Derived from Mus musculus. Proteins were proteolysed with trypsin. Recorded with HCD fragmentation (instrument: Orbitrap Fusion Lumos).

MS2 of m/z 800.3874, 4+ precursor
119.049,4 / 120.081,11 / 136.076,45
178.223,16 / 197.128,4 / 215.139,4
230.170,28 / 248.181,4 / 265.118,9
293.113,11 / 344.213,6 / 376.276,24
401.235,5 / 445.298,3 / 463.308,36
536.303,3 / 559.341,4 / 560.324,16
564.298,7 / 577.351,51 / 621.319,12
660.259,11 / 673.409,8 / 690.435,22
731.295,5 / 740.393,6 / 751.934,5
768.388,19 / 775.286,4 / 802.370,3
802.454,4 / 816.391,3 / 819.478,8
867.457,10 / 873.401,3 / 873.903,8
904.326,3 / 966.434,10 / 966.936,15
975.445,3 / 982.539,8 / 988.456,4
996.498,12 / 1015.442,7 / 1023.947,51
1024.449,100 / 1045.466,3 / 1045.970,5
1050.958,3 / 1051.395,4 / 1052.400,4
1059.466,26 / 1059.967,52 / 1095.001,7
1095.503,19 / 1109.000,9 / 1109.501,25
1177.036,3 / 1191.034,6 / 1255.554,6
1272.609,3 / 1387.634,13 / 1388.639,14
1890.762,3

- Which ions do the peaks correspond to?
  376.28 -> y1 +K(tmt), 463.31 -> y2 +S, 577.35 -> y3 +N, 690.44 -> y4 +L, 819.48 -> y5 +E, 982.54 -> y6 +Y, 344.21 -> b1 +(tmt)-N, 401.24 -> b2 +G, 564.30 -> b3 +Y, 621.32 -> b4 +G, 768.39 -> b5 +F, 867.46 -> b6 +V, 996.50 -> b7 +E, 1272.61 -> b9 +FE, 1387.63 -> b10 +D, 873.40 -> b13++ +SRD, 966.43 -> b15++ +AD, 1023.95 -> b16++ +D, 1059.47 -> b17++ +A, 1109.00 -> b18++ +V, 445.30 -> y2-H2O, 559.34 -> y3-H2O, 560.32 -> y3-NH3, 673.41 -> y4-NH3, 802.45 -> y5-NH3, 1015.44 -> b16-NH3++, 1050.96 -> b17-NH3++, 536.30 -> a3, 740.39 -> a5, 265.12 -> int(YE-CO), 293.11 -> int(YE), 120.08 -> F immonium, 136.08 -> Y immonium, 230.17 -> cleaved tag, 966.94 -> b15++ isotope, 1024.45 -> b16++ isotope, 1059.97 -> b17++ isotope, 1388.64 -> b10 isotope

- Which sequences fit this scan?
  (tmt)-NGYGFVEFEDSRDADDAVYELNSK(tmt) [0.99]